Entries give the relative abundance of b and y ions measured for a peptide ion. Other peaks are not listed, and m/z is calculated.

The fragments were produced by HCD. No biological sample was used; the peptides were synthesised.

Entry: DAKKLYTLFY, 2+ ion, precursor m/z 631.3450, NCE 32
<pre>
182.081  570 <y(1)+>
187.071  120 <b(2)+>
315.166  40 <b(3)+>
329.150  1000 <y(2)+>
410.732  20 <b(7)++>
443.261  110 <b(4)+>
467.274  90 <b(8)++>
540.808  100 <b(9)++>
556.345  190 <b(5)+>
573.832  70 <y(9)++>
719.409  220 <b(6)+>
820.456  220 <b(7)+>
933.540  530 <b(8)+>
947.524  80 <y(7)+>
1075.619  30 <y(8)+>
1080.609  110 <b(9)+>
</pre>

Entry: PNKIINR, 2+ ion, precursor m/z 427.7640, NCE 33
<pre>
175.119  390 <y(1)+>
212.103  350 <b(2)+>
289.162  130 <y(2)+>
322.216  50 <y(5)++>
340.198  80 <b(3)+>
379.238  160 <y(6)++>
402.246  750 <y(3)+>
453.282  80 <b(4)+>
515.330  1000 <y(4)+>
643.425  820 <y(5)+>
757.468  790 <y(6)+>
</pre>

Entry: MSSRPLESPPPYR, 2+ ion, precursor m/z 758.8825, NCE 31
<pre>
175.119  428 <y(1)+>
462.213  500 <b(4)+>
541.769  143 <b(10)++>
629.341  357 <y(5)+>
716.373  500 <y(6)+>
801.392  428 <b(7)+>
888.424  428 <b(8)+>
1055.552  1000 <y(9)+>
1342.646  286 <b(12)+>
</pre>

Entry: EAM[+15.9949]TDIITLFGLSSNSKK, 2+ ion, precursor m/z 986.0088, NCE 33
<pre>
147.113  339 <y(1)+>
348.122  339 <b(3)+>
563.315  179 <y(5)+>
564.197  411 <b(5)+>
650.347  447 <y(6)+>
677.281  482 <b(6)+>
820.452  821 <y(8)+>
967.521  1000 <y(9)+>
1080.605  464 <y(10)+>
1181.652  946 <y(11)+>
1294.737  679 <y(12)+>
1407.821  179 <y(13)+>
1495.735  750 <b(14)+>
</pre>

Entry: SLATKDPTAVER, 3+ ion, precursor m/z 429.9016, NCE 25
<pre>
175.119  40 <y(1)+>
201.123  270 <b(2)+>
272.160  20 <b(3)+>
304.162  50 <y(2)+>
336.687  30 <y(6)++>
357.195  10 <b(7)++>
403.230  80 <y(3)+>
458.248  200 <y(8)++>
474.267  180 <y(4)+>
508.772  160 <y(9)++>
544.291  1000 <y(10)++>
575.315  30 <y(5)+>
600.833  30 <y(11)++>
616.330  40 <b(6)+>
672.367  400 <y(6)+>
787.394  230 <y(7)+>
814.430  10 <b(8)+>
915.489  40 <y(8)+>
</pre>

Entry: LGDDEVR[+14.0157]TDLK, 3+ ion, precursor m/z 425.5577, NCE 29
<pre>
147.113  250 <y(1)+>
171.113  80 <b(2)+>
260.197  620 <y(2)+>
286.140  20 <b(3)+>
373.232  40 <y(6)++>
437.753  60 <y(7)++>
476.271  20 <y(4)+>
495.267  150 <y(8)++>
508.238  20 <b(9)++>
552.780  190 <y(9)++>
581.291  1000 <y(10)++>
646.388  40 <y(5)+>
745.457  40 <y(6)+>
874.499  20 <y(7)+>
989.526  30 <y(8)+>
1015.469  110 <b(9)+>
</pre>

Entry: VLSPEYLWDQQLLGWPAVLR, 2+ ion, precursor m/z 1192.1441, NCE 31
<pre>
175.119  190 <y(1)+>
213.160  100 <b(2)+>
288.203  170 <y(2)+>
300.192  40 <b(3)+>
387.271  70 <y(3)+>
458.309  30 <y(4)+>
526.287  30 <b(5)+>
555.361  1000 <y(5)+>
689.350  120 <b(6)+>
741.441  170 <y(6)+>
798.462  620 <y(7)+>
802.435  50 <b(7)+>
911.546  300 <y(8)+>
988.514  20 <b(8)+>
1024.630  220 <y(9)+>
1152.689  150 <y(10)+>
1280.747  260 <y(11)+>
1359.658  20 <b(11)+>
1395.774  320 <y(12)+>
1581.854  360 <y(13)+>
1694.938  140 <y(14)+>
1858.001  40 <y(15)+>
</pre>

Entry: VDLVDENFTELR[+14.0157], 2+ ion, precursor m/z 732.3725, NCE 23
<pre>
189.135  50 <y(1)+>
215.103  130 <b(2)+>
302.219  70 <y(2)+>
328.187  560 <b(3)+>
427.255  180 <b(4)+>
431.261  60 <y(3)+>
532.309  130 <y(4)+>
542.282  60 <b(5)+>
568.783  60 <y(9)++>
625.325  220 <y(10)++>
671.325  40 <b(6)+>
679.377  120 <y(5)+>
682.838  30 <y(11)++>
785.368  20 <b(7)+>
793.420  200 <y(6)+>
922.463  180 <y(7)+>
932.436  30 <b(8)+>
1037.490  1000 <y(8)+>
1136.558  340 <y(9)+>
1249.642  50 <y(10)+>
1364.669  20 <y(11)+>
</pre>